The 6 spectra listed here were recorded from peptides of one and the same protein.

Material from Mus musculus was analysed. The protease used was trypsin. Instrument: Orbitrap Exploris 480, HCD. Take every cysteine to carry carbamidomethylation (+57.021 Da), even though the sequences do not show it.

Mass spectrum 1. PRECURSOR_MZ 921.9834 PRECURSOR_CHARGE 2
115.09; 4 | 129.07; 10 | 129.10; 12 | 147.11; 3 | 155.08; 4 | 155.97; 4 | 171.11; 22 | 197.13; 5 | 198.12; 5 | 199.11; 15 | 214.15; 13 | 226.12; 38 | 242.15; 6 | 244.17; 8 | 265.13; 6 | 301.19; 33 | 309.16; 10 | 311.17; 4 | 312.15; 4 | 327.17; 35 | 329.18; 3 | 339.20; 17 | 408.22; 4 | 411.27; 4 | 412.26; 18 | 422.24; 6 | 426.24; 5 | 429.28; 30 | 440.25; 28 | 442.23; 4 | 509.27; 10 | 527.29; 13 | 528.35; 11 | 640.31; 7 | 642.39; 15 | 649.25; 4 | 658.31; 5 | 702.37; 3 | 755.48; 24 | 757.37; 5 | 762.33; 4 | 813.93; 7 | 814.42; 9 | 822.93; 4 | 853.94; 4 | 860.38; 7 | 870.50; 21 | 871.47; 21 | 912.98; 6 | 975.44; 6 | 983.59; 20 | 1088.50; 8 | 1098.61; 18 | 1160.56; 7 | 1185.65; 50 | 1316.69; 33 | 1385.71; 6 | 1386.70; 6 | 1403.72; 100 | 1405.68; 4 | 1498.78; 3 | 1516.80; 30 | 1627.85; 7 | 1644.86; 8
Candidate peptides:
  TPQISMSDIDLNVKGPK	near certain
Peak assignments: {"147.11": "y(1)", "244.17": "y(2)", "301.19": "y(3)", "429.28": "y(4)", "528.35": "y(5)", "642.39": "y(6)", "755.48": "y(7)", "870.50": "y(8)", "983.59": "y(9)", "1098.61": "y(10)", "1185.65": "y(11)", "1316.69": "y(12)", "1403.72": "y(13)", "702.37": "y(13)++", "1516.80": "y(14)", "1644.86": "y(15)", "822.93": "y(15)++", "871.47": "y(16)++", "199.11": "b(2)", "327.17": "b(3)", "440.25": "b(4)", "527.29": "b(5)", "860.38": "b(8)", "1088.50": "b(10)", "129.10": "y(1)-H2O", "411.27": "y(4)-H2O", "412.26": "y(4)-NH3", "1385.71": "y(13)-H2O", "1386.70": "y(13)-NH3", "1498.78": "y(14)-H2O", "1627.85": "y(15)-NH3", "813.93": "y(15)-H2O++", "814.42": "y(15)-NH3++", "309.16": "b(3)-H2O", "422.24": "b(4)-H2O", "509.27": "b(5)-H2O", "640.31": "b(6)-H2O", "171.11": "a(2)", "912.98": "parent-H2O++", "155.08": "int. GP", "198.12": "int. PQ-CO", "214.15": "int. QI-CO", "226.12": "int. PQ", "242.15": "int. QI", "311.17": "int. QIS-H2O", "329.18": "int. QIS", "339.20": "int. PQI", "442.23": "int. DLNV"}

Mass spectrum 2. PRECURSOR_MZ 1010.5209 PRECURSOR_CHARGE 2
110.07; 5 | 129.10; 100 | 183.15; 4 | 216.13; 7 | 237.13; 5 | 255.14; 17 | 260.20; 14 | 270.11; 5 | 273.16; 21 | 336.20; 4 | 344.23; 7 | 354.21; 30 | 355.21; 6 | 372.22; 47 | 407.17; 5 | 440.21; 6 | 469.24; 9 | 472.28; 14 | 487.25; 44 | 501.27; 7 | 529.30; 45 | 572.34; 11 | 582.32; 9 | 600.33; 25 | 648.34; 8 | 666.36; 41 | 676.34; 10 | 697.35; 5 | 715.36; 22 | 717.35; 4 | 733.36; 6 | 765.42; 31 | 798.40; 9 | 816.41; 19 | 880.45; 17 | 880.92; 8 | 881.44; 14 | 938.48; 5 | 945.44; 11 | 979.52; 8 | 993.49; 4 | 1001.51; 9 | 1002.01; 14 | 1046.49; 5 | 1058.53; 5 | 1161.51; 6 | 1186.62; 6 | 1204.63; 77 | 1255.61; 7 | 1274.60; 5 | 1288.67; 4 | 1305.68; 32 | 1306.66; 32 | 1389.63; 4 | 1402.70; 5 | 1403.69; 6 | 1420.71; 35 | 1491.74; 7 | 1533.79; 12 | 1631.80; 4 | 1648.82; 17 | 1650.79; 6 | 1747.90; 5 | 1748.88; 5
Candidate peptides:
  GSKVDIDTPQVDVHGPDLK	near certain
Peak assignments: {"260.20": "y(2)", "472.28": "y(4)", "529.30": "y(5)", "666.36": "y(6)", "765.42": "y(7)", "880.45": "y(8)", "979.52": "y(9)", "1204.63": "y(11)", "1305.68": "y(12)", "1420.71": "y(13)", "1533.79": "y(14)", "1648.82": "y(15)", "1747.90": "y(16)", "273.16": "b(3)", "372.22": "b(4)", "487.25": "b(5)", "600.33": "b(6)", "715.36": "b(7)", "816.41": "b(8)", "1255.61": "b(12)", "1491.74": "b(14)", "880.92": "b(17)++", "129.10": "y(1)-H2O", "648.34": "y(6)-H2O", "1186.62": "y(11)-H2O", "1402.70": "y(13)-H2O", "1631.80": "y(15)-NH3", "255.14": "b(3)-H2O", "354.21": "b(4)-H2O", "469.24": "b(5)-H2O", "582.32": "b(6)-H2O", "697.35": "b(7)-H2O", "798.40": "b(8)-H2O", "344.23": "a(4)", "572.34": "a(6)", "1001.51": "parent-H2O++", "1002.01": "parent-NH3++", "216.13": "int. SK", "237.13": "int. VH", "270.11": "int. GPD", "407.17": "int. HGPD", "440.21": "int. PQVD", "676.34": "int. PQVDVH", "110.07": "Imm-H", "1403.69": "y(13)-H2O 13C"}

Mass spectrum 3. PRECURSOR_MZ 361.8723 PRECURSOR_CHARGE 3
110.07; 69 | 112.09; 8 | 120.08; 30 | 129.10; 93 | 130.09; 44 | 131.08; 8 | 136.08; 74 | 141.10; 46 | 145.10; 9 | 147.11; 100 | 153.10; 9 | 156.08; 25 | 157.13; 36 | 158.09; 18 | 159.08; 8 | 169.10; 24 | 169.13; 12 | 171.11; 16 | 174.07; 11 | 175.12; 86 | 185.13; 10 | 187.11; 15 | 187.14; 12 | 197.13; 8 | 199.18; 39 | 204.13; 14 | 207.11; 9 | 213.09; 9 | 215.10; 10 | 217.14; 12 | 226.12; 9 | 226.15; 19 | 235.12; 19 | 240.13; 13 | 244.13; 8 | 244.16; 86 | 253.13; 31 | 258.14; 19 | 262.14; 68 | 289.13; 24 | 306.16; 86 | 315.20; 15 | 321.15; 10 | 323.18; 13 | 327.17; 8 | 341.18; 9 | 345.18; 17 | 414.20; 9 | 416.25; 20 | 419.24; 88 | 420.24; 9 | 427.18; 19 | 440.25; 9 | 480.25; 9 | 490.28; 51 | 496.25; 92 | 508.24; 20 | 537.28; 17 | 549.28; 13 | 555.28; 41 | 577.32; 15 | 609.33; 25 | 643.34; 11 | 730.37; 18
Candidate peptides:
  KPDVDITAPK	near certain
Peak assignments: {"147.11": "y(1)", "244.16": "y(2)", "315.20": "y(3)", "416.25": "y(4)", "226.15": "b(2)", "341.18": "b(3)", "440.25": "b(4)", "555.28": "b(5)", "129.10": "y(1)-H2O", "130.09": "y(1)-NH3"}

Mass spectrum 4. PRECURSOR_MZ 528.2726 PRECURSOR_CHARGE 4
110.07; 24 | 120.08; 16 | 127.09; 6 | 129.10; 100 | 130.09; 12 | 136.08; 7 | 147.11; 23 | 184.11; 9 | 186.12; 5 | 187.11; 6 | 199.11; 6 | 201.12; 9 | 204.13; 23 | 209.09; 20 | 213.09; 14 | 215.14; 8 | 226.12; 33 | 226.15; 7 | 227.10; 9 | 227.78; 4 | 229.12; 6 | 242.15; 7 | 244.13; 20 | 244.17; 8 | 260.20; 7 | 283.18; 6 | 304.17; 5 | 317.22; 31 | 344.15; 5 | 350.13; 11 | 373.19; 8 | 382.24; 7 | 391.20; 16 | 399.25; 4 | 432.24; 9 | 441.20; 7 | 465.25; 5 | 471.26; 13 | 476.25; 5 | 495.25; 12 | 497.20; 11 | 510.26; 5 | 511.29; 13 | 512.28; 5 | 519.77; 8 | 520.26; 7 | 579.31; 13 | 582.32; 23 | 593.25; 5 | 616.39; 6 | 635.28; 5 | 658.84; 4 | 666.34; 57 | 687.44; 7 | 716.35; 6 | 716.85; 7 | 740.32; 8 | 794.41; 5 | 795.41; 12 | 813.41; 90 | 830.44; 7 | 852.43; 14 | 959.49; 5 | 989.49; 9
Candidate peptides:
  GPKVEAPDVEVHGPDWHLK	near certain
Peak assignments: {"147.11": "y(1)", "260.20": "y(2)", "795.41": "y(6)", "852.43": "y(7)", "989.49": "y(8)", "495.25": "y(8)++", "658.84": "y(11)++", "716.35": "y(12)++", "510.26": "y(13)+++", "283.18": "b(3)", "382.24": "b(4)", "511.29": "b(5)", "582.32": "b(6)", "794.41": "b(8)", "129.10": "y(1)-H2O", "130.09": "y(1)-NH3", "127.09": "a(2)", "344.15": "int. DVE", "441.20": "int. PDVE", "465.25": "int. VEVH", "110.07": "Imm-H", "716.85": "y(12)++ 13C"}
Further peaks fit a co-eluting peptide: DKFSFDLGK [z=2] - y(2) 204.13, b(2) 244.13, y(3) 317.22, b(3) 391.20, y(5) 579.31, y(6) 666.34, b(6) 740.32, y(7) 813.41

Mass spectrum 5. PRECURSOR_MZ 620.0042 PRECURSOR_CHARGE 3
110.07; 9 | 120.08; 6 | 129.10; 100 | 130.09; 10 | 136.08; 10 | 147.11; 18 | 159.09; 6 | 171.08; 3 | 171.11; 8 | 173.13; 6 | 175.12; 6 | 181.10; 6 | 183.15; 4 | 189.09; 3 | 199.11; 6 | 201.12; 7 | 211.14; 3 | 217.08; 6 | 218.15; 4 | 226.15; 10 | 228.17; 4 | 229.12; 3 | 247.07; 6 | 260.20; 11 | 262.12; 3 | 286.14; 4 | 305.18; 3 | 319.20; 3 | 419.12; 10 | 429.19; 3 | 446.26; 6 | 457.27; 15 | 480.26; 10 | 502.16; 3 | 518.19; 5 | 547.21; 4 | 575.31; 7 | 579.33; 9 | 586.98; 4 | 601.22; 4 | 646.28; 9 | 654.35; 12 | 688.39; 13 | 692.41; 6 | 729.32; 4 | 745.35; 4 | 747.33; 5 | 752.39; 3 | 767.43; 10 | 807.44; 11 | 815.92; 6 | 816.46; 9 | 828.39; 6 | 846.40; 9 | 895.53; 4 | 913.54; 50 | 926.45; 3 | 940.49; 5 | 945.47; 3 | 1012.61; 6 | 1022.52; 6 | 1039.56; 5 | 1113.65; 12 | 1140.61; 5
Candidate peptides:
  VKGDMDVTVPKLEGELK	near certain
Peak assignments: {"147.11": "y(1)", "260.20": "y(2)", "446.26": "y(4)", "575.31": "y(5)", "688.39": "y(6)", "913.54": "y(8)", "457.27": "y(8)++", "1012.61": "y(9)", "1113.65": "y(10)", "815.92": "y(15)++", "586.98": "y(16)+++", "228.17": "b(2)", "646.28": "b(6)", "745.35": "b(7)", "846.40": "b(8)", "945.47": "b(9)", "129.10": "y(1)-H2O", "130.09": "y(1)-NH3", "895.53": "y(8)-H2O", "211.14": "b(2)-NH3", "828.39": "b(8)-H2O", "419.12": "int. GDMD", "654.35": "int. PKLEGE"}

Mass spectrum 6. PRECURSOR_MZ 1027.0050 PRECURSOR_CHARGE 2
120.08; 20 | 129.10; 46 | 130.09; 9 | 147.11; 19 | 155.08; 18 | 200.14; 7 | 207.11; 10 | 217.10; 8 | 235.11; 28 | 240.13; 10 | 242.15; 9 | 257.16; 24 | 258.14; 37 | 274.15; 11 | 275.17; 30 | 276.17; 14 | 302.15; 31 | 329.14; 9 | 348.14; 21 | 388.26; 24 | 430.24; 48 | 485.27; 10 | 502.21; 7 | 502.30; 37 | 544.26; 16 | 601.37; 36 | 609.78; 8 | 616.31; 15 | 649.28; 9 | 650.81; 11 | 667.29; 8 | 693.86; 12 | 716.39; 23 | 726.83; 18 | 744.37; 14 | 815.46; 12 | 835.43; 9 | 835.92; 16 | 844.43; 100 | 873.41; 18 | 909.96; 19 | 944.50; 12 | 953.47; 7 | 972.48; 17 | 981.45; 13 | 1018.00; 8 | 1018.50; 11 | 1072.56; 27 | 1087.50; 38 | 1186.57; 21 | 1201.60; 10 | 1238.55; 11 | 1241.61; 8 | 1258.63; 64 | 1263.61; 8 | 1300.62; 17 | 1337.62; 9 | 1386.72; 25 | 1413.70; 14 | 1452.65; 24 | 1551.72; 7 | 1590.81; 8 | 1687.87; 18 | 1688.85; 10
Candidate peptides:
  FSMPGFKGEGAEVDVNLQK	near certain
Peak assignments: {"147.11": "y(1)", "275.17": "y(2)", "388.26": "y(3)", "502.30": "y(4)", "601.37": "y(5)", "716.39": "y(6)", "815.46": "y(7)", "944.50": "y(8)", "1072.56": "y(10)", "1201.60": "y(11)", "1258.63": "y(12)", "1386.72": "y(13)", "693.86": "y(13)++", "1590.81": "y(15)", "1687.87": "y(16)", "844.43": "y(16)++", "909.96": "y(17)++", "953.47": "y(18)++", "235.11": "b(2)", "667.29": "b(6)", "981.45": "b(9)", "1238.55": "b(12)", "1337.62": "b(13)", "1452.65": "b(14)", "726.83": "b(14)++", "1551.72": "b(15)", "129.10": "y(1)-H2O", "130.09": "y(1)-NH3", "257.16": "y(2)-H2O", "258.14": "y(2)-NH3", "485.27": "y(4)-NH3", "1241.61": "y(12)-NH3", "835.43": "y(16)-H2O++", "835.92": "y(16)-NH3++", "217.10": "b(2)-H2O", "348.14": "b(3)-H2O", "502.21": "b(5)-H2O", "649.28": "b(6)-H2O", "207.11": "a(2)", "1018.00": "parent-H2O++", "1018.50": "parent-NH3++", "155.08": "int. PG", "242.15": "int. LQ", "276.17": "int. FK", "302.15": "int. PGF", "329.14": "int. DVN", "430.24": "int. PGFK", "616.31": "int. PGFKGE", "120.08": "Imm-F"}

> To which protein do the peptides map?
AHNAK nucleoprotein (Ahnak, E9Q616).